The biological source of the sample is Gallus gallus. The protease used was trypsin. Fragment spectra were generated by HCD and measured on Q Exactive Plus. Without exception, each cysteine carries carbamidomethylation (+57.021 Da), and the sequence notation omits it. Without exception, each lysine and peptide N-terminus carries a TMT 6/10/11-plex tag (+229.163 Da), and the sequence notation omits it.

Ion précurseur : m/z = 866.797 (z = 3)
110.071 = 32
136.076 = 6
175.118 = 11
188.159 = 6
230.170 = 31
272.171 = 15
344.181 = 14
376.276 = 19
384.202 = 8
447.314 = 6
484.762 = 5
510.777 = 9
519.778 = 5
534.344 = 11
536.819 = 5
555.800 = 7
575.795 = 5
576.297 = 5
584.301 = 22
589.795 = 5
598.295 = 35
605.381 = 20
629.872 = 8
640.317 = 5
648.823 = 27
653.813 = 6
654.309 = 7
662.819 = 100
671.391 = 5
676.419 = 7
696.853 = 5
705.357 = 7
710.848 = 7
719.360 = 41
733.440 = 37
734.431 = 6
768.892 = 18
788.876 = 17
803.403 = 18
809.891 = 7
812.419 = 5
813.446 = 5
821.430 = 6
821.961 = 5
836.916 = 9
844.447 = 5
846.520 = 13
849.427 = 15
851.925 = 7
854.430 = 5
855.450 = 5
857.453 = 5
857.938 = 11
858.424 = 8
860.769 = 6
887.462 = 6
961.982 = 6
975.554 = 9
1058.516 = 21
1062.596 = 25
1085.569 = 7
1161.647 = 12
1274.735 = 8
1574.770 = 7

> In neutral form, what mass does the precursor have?
Mass (neutral) 2597.369 Da, computed as (m/z − 1.00728) × 3.

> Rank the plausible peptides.
1) QAEISEGNHEIVSELGAASAK, probability 0.98

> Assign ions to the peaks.
imm. H at 110.071, tag ion at 230.170, y(1) at 376.276, y(2) at 447.314, y(3) at 534.344, b(9)-NH3++ at 589.795, b(9)++ at 598.295, y(4) at 605.381, b(10)-H2O++ at 653.813, b(10)-NH3++ at 654.309, b(10)++ at 662.819, b(4) at 671.391, y(5) at 676.419, b(11)-NH3++ at 710.848, b(11)++ at 719.360, y(6) at 733.440, b(12)++ at 768.892, b(13)-H2O++ at 803.403, b(13)++ at 812.419, y(7) at 846.520, b(6) at 887.462, b(16)++ at 961.982, y(8) at 975.554, b(8) at 1058.516, y(9) at 1062.596, y(19)++ at 1085.569, y(10) at 1161.647, y(11) at 1274.735

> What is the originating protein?
SHC SH2 domain-binding protein 1 (SHCBP1, A0A8V0ZUM9), residues 589 to 609.

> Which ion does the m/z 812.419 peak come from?
The peak at m/z 812.419 belongs to b(13)++, i.e. the first 13 residues (QAEISEGNHEIVS), charge 2+.